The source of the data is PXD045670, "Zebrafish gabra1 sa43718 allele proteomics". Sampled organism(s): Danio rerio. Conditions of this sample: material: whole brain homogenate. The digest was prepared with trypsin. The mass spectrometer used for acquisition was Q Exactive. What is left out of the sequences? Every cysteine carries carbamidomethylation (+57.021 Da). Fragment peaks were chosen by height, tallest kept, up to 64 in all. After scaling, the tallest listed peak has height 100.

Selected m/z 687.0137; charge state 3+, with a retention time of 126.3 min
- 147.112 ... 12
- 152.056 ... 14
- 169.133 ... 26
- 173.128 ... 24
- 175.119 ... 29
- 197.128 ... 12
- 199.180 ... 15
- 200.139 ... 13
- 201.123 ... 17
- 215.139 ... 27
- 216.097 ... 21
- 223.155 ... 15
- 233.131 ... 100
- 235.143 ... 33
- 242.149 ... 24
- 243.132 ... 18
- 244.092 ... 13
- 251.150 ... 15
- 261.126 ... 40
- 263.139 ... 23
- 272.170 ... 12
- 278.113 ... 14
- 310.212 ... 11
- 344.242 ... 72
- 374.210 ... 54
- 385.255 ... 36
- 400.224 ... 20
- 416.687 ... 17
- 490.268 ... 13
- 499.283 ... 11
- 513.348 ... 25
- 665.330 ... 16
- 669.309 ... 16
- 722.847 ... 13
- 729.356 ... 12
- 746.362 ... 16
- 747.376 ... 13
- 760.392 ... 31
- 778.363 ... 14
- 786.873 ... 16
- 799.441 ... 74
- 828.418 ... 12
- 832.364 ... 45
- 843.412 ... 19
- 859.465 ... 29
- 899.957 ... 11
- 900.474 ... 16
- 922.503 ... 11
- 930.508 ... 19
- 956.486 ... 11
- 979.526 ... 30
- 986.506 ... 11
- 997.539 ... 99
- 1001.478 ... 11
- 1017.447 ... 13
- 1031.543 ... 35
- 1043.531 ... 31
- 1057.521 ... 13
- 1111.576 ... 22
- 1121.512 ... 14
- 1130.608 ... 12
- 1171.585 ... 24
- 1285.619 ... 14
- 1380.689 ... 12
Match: M(ox)ILIQDASQGPNM(ox)DKPLR
How sure: firm
Formula: C86H147N25O29S2
Precursor mass error: -2.2 ppm
Explained intensity: 34%
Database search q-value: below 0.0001
From protein: Far upstream element-binding protein 2 (khsrp, A0A8M1ND02)
Position in protein: 226-243
Residues whose order the peaks leave open: M1-I2, A7-S8, P11-D14, P16-L17
Annotated peaks: y(1) = 175.12, b(2)-CH4SO = 197.13, a(2) = 233.13, b(2) = 261.13, b(3)-CH4SO = 310.21, b(3) = 374.21, y(3) = 385.26, y(4) = 513.35, y(12)++ = 665.33, y(13)++ = 722.85, y(14)-NH3++ = 778.36, y(14)++ = 786.87, y(15)++ = 843.41, y(16)++ = 899.96, y(8)-CH4SO = 922.50, y(9)-CH4SO = 979.53, y(8) = 986.51, y(9) = 1043.53, y(10) = 1171.59, y(13)-CH4SO = 1380.69
Likely co-fragmented peptide: EIVTAVTVQEQR, charge 2, m/z 686.87; its peaks: b(2) = 243.13, y(6) = 760.39, y(7) = 859.47, y(9) = 1031.54, y(10) = 1130.61